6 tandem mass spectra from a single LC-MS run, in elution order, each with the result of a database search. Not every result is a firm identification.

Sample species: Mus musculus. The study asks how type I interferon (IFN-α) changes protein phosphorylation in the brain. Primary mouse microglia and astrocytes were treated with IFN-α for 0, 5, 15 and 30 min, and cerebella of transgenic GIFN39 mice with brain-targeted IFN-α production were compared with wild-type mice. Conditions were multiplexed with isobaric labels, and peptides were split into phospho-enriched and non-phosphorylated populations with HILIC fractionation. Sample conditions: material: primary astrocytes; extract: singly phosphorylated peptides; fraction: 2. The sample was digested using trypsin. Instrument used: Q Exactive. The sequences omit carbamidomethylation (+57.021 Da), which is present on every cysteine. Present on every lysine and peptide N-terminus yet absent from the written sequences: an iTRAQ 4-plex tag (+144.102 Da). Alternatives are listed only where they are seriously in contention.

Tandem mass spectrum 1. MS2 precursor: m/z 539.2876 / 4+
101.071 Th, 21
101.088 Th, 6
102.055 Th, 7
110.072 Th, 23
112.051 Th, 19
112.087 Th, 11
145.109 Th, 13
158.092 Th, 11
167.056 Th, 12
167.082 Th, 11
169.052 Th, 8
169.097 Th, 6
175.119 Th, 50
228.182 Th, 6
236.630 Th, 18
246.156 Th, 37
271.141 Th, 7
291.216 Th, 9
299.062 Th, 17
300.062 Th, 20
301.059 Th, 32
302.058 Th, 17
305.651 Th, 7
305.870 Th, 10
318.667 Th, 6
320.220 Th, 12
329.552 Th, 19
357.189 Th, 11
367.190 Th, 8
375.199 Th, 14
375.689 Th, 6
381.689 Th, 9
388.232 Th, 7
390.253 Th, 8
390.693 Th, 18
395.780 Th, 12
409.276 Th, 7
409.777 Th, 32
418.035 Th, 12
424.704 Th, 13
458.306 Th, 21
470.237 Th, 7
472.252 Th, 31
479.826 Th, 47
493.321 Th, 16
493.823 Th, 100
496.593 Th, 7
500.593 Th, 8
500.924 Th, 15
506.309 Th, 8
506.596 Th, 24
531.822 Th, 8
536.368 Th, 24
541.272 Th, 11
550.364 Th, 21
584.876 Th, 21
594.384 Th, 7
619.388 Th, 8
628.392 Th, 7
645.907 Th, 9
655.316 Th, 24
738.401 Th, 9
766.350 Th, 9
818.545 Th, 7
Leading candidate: KKEPAISSQNS[Phospho]PEAR
How sure: 95%
Interpreted peaks:
493.823	b(5)++
175.119	y(1)
246.156	y(2)
409.777	b(3)++
472.252	y(4)
655.316	y(6)-H3PO4
101.071	imm. Q
550.364	b(6)++
458.306	b(4)++
584.876	b(7)-H2O++
329.552	b(5)+++
236.630	y(4)++
375.199	y(3)
145.109	tag ion
541.272	y(5)-H3PO4
112.087	imm. R-NH3
357.189	y(3)-H2O
158.092	y(1)-NH3
305.870	b(4)+++
271.141	y(5)-H3PO4++
818.545	b(3)
628.392	b(8)-H2O++
102.055	imm. E
169.097	PA internal

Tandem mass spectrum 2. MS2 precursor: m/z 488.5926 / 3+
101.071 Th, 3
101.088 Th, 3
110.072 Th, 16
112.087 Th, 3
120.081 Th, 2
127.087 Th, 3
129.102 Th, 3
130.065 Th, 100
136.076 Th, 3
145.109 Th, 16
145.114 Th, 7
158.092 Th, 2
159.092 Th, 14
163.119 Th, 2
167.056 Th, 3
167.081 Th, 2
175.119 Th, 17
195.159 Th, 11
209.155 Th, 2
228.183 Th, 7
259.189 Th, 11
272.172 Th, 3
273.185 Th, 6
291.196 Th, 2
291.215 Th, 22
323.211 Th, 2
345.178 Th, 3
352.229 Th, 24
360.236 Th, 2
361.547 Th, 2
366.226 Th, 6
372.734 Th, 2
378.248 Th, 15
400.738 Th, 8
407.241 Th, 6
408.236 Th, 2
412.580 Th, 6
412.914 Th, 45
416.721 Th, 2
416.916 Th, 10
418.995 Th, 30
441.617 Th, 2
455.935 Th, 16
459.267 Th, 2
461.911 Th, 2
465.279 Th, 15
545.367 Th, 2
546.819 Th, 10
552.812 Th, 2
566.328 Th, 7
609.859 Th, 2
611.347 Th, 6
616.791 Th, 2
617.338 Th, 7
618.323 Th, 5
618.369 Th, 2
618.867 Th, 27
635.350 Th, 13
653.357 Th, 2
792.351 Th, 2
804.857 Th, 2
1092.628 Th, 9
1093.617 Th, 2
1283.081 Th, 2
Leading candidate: KQWS[Phospho]TSSK
How sure: 99%
Interpreted peaks:
291.215	y(1)
145.109	tag ion
455.935	prec-H3PO4+++
378.248	y(2)
465.279	y(3)
159.092	imm. W
635.350	y(5)-H3PO4
400.738	b(4)-H3PO4++
566.328	y(4)
366.226	b(3)++
273.185	b(2)++
101.071	imm. Q
209.155	b(1)++
545.367	b(2)
360.236	y(2)-H2O

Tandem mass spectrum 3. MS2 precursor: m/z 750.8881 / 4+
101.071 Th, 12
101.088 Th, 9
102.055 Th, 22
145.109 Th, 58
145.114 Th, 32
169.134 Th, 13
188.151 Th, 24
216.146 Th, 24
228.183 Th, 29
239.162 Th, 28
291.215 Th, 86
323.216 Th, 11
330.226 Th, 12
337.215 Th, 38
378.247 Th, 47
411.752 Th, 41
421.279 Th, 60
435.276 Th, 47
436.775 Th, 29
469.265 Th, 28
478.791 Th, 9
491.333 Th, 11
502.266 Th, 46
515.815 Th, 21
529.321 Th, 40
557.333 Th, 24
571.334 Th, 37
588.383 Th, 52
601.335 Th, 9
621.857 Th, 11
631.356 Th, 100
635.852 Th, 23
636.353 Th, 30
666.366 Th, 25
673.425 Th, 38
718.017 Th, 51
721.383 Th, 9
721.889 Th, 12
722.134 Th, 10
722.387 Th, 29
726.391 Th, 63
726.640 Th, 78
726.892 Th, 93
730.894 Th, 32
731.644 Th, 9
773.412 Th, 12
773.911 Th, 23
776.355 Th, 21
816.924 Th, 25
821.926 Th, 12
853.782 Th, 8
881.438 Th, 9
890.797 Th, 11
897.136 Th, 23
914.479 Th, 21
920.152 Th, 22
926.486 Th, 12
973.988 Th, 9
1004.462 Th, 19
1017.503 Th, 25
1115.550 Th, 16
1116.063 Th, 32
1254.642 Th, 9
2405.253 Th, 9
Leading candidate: AQGKPVSGQESSQS[Phospho]PYERQPLSK
How sure: 80%
Competing matches: AQGKPVSGQESS[Phospho]QSPYERQPLSK - 15%
Interpreted peaks, assuming the first:
631.356	y(9)++
726.892	prec-H3PO4++++ 2nd isotope
291.215	y(1)
726.640	prec-H3PO4++++ isotope
726.391	prec-H3PO4++++
145.109	tag ion
588.383	y(4)
378.247	y(2)
435.276	b(6)++
673.425	b(4)
337.215	b(4)++
571.334	b(9)++
636.353	b(10)++ isotope
436.775	y(6)++
816.924	y(13)-H3PO4++
1017.503	y(17)-H3PO4++
216.146	b(1)
188.151	a(1)
635.852	b(10)++
773.911	y(12)-H3PO4++ isotope
102.055	imm. E
773.412	y(12)-H3PO4++
101.071	imm. Q
491.333	y(3)
973.988	y(16)-H3PO4++
478.791	b(7)++

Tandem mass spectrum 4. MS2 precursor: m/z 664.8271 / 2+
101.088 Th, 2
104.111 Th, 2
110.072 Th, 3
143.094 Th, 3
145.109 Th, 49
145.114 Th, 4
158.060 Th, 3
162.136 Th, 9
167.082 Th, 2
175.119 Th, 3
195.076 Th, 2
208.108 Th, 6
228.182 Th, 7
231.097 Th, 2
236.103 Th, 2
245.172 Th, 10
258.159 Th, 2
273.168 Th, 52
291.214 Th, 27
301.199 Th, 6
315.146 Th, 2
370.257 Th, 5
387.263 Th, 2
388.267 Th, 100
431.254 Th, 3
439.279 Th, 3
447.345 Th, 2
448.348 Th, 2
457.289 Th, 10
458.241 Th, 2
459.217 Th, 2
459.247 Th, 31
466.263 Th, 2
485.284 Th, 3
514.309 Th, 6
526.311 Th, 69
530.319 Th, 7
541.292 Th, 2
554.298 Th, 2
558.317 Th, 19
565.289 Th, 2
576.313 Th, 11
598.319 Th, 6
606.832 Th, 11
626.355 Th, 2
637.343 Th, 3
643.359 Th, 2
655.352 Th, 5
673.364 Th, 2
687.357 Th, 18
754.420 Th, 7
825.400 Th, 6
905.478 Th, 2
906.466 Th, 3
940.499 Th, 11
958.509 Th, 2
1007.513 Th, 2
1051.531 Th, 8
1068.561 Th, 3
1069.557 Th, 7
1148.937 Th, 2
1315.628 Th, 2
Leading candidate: QWVESS[Phospho]PK
How sure: 85%
Competing matches: QWVES[Phospho]SPK - 10%
Interpreted peaks, assuming the first:
388.267	y(2)
273.168	b(1)
145.109	tag ion
459.247	b(2)
291.214	y(1)
558.317	b(3)
687.357	b(4)
245.172	a(1)
457.289	y(3)-H3PO4
530.319	a(3)
370.257	y(2)-H2O
431.254	a(2)
958.509	y(7)-H3PO4
673.364	y(5)-H3PO4
541.292	b(3)-NH3

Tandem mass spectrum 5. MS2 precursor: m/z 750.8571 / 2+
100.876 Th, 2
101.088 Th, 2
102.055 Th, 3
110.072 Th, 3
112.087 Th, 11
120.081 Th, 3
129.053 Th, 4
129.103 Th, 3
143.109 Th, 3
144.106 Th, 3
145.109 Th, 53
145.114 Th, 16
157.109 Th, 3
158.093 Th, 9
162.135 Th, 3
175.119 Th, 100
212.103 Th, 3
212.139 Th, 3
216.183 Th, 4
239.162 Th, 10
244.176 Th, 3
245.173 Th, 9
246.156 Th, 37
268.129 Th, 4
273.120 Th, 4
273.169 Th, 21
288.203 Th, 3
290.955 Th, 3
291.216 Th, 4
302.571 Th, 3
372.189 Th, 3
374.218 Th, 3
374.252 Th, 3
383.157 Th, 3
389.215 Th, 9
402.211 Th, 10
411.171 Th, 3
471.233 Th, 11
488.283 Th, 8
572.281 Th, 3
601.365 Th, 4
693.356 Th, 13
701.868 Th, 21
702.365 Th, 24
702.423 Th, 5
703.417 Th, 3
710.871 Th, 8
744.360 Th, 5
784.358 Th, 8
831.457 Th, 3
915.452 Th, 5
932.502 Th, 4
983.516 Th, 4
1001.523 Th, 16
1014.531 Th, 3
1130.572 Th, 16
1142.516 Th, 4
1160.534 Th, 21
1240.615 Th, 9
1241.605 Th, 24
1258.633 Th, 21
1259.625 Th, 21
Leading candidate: QES[Phospho]TETLVVDR
How sure: 98%
Interpreted peaks:
175.119	y(1)
145.109	tag ion
702.365	prec-H3PO4++ isotope
701.868	prec-H3PO4++
273.169	b(1)
1001.523	y(9)-H3PO4
1130.572	y(10)-H3PO4
471.233	b(3)-H3PO4
112.087	imm. R-NH3
402.211	b(2)
158.093	y(1)-NH3
245.173	a(1)
389.215	y(3)
488.283	y(4)
915.452	b(7)-H3PO4
932.502	y(8)
601.365	y(5)
273.120	y(2)-NH3
831.457	y(7)
1014.531	b(8)-H3PO4
374.218	a(2)
572.281	b(4)-H3PO4
157.109	y(1)-H2O
372.189	y(3)-NH3
102.055	imm. E

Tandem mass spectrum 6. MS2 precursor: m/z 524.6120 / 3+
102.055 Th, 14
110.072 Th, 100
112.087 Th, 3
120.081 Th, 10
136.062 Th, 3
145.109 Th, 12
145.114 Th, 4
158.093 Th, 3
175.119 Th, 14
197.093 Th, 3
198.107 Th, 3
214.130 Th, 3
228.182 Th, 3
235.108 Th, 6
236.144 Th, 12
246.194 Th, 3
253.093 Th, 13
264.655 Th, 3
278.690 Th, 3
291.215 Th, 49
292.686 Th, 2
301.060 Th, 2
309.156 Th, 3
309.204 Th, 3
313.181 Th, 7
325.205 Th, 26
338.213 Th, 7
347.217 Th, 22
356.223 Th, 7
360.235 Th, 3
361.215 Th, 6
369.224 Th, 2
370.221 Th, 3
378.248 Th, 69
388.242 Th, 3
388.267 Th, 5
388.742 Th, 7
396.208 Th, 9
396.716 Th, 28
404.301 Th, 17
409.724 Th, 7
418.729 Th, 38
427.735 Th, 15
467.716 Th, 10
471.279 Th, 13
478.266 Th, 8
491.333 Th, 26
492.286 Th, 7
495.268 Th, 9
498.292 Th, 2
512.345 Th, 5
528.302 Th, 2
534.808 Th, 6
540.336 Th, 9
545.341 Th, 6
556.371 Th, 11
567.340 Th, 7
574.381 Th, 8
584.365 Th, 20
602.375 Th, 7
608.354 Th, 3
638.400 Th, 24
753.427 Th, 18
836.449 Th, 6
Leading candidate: RTS[Phospho]IHDFLSK
How sure: 65%
Competing matches: RT[Phospho]SIHDFLSK - 30%
Interpreted peaks, assuming the first:
110.072	imm. H
378.248	y(2)
291.215	y(1)
418.729	b(6)-H3PO4++
491.333	y(3)
638.400	y(4)
584.365	b(4)-H3PO4
753.427	y(5)
253.093	HD internal
471.279	b(3)-H3PO4
236.144	b(3)-H3PO4++
145.109	tag ion
467.716	b(6)++
120.081	imm. F
836.449	b(6)-H3PO4
112.087	imm. R-NH3
360.235	y(2)-H2O
292.686	b(4)-H3PO4++